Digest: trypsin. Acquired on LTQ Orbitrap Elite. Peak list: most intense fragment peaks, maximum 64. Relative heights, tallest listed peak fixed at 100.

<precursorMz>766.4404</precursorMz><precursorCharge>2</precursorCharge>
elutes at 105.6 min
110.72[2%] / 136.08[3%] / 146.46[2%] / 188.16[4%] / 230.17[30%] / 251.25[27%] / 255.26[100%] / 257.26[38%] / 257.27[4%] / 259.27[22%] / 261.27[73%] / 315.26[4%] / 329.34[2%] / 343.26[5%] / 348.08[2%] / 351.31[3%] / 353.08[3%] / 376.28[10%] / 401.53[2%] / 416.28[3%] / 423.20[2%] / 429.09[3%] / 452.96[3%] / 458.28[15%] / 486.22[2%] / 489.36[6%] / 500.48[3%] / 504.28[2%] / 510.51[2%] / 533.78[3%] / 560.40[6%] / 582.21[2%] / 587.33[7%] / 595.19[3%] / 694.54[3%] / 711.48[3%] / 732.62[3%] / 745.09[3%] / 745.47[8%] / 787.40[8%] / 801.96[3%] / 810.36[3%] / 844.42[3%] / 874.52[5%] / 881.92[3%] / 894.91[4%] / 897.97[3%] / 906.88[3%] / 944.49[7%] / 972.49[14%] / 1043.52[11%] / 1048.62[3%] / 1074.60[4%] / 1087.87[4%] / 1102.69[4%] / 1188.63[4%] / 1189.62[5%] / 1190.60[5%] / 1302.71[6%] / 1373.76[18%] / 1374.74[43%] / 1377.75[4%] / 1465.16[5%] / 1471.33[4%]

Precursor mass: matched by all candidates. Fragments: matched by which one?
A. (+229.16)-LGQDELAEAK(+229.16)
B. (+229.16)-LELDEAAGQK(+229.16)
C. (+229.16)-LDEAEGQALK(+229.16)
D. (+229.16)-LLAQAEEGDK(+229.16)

Choice C, (+229.16)-LDEAEGQALK(+229.16).

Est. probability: 99%
Annotation:
230.17 intact tag
458.28 b2
972.49 b7
1043.52 b8
376.28 y1
787.40 b5
745.47 y5
587.33 b3
944.49 a7
560.40 y3
489.36 y2
874.52 y6
1189.62 y9
343.26 b1
315.26 a1
1074.60 y8
844.42 b6